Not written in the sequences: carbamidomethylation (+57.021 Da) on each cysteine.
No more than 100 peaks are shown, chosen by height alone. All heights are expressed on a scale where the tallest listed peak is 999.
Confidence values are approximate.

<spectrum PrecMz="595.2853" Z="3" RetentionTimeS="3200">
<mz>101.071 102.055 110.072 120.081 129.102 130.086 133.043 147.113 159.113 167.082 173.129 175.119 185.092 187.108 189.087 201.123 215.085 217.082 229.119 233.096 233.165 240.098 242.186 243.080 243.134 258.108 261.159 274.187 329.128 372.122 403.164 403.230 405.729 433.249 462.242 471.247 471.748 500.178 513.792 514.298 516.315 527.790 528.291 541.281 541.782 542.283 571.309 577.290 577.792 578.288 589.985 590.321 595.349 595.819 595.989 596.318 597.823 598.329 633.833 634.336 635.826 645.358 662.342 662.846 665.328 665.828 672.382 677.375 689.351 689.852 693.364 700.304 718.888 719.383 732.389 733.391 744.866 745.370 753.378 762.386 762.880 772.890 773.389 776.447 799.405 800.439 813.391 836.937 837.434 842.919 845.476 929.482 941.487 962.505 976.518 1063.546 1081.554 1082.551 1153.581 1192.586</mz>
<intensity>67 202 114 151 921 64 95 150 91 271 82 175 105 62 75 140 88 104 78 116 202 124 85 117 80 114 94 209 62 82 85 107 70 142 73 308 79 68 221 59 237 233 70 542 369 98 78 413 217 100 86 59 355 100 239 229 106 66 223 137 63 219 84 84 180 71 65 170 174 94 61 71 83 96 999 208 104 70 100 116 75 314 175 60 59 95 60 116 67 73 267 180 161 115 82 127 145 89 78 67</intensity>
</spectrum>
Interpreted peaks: 147.113 y1, 1153.581 y9, 577.290 y9++, 633.833 y10++, 762.386 y12++, 129.102 y1-H2O, 130.086 y1-NH3, 689.351 y11-NH3++, 753.378 y12-H2O++, 243.080 b2-H2O, 372.122 b3-H2O, 500.178 b4-H2O, 700.304 b6-H2O, 102.055 a1, 233.096 a2, 101.071 imm(Q), 120.081 imm(F), 577.792 y9++ M+1, 578.288 y9++ M+2, 634.336 y10++ M+1, 689.852 y11-NH3++ M+1
Call: EMEQISEEEEKFKK, probability 90%
PTMs: none | Chemical formula: C76H122N18O29S | Calculated monoisotopic mass: 1782.8346 Da | Precursor error: -0.3 ppm | Species: Mus musculus | Observed mass: 1782.834 Da
Probably mixed in: LKSKHESMISELEVR, charge 3, m/z 595.99; its peaks: 175.119 y1, 242.186 b2, 274.187 y2, 403.230 y3, 516.315 y4, 645.358 y5, 732.389 y6, 845.476 y7, 941.487 b8, 976.518 y8, 1063.546 y9, 1192.586 y10

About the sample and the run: This sample is of Mus musculus origin. Experimental condition: genotype: wild type; health: healthy. Peptides were generated by digestion with trypsin. The instrument in this experiment was Q Exactive HF-X; ions were fragmented by HCD.